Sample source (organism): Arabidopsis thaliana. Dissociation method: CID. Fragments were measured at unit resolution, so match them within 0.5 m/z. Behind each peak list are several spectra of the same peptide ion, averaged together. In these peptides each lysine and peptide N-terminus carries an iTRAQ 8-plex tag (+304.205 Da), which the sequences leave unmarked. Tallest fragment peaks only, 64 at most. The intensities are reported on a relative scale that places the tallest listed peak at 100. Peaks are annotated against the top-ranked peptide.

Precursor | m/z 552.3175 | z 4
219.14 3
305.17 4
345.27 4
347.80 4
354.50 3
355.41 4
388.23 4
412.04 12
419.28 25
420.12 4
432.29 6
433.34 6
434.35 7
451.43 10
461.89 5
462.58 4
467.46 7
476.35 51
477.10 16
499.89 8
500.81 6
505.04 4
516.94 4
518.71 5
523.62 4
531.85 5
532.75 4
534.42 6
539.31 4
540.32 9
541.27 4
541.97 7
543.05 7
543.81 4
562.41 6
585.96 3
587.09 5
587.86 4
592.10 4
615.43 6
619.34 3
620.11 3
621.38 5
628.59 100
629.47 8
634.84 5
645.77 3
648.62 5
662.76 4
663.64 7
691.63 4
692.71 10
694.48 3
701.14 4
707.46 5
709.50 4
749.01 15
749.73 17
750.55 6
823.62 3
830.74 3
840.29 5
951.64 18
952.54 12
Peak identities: y4 = 432.29, y6 +FQ = 707.46, y8 +PF = 951.64, y8 2+ = 476.35, y9 2+ +K = 692.71, b1 +E = 434.35, b3 +LF = 694.48, b4 +E = 823.62, b5 2+ +K = 628.59, y8 isotope = 952.54
Putative peptide: ELFEKPFFQSVAR (confidence 99%)
Molecular formula: C90[13C]14H160N24[15N]2O26
Monoisotopic mass: 2205.2407 Da
Protein's organism: Arabidopsis thaliana